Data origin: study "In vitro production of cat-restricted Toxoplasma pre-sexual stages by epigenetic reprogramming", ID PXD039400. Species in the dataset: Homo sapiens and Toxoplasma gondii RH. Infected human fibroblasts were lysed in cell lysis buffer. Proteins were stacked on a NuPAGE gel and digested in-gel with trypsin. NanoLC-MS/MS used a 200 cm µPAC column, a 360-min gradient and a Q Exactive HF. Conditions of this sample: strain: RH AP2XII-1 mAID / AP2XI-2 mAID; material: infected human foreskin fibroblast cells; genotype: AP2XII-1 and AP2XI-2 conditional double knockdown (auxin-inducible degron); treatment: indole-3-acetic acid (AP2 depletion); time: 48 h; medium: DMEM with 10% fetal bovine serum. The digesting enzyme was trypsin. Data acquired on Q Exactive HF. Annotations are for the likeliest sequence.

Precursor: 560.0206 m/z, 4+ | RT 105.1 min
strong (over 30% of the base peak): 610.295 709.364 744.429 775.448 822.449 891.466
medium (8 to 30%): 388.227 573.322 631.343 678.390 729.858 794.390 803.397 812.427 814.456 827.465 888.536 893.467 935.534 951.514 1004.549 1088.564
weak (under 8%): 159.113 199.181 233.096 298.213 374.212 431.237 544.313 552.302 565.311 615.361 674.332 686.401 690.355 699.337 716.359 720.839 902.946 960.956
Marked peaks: 431.237: y4, 544.313: y5 +I, 615.361: y6 +A, 686.401: y7 +A, 814.456: y8 +Q, 951.514: y9 +H, 1088.564: y10 +H, 674.332: y12++ +MQ, 902.946: y16++, 729.858: y13-NH3++, 794.390: y14-NH3++, 159.113: a2
Suggested sequence: SVMDTVEQMQHHQAAIAANR
Assignment confidence: high
Alternatives: -
Chemical formula: C91H149N31O31S2; Theoretical neutral mass: 2236.0477 Da; Mass error: +2.5 ppm; Backbone bonds with an ion: 9 of 19; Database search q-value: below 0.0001; Protein's organism: Toxoplasma gondii; Precursor neutral mass: 2236.053 Da; Stretches of unproven order: S1-D4, T5-Q8, M9-Q10, A17-R20
Another precursor seems to contribute: ILM[Oxidation]LGLDAAGK/2 at m/z 559.32, with 374.212: b3, 631.343: y7, 744.429: y8, 891.466: y9, 1004.549: y10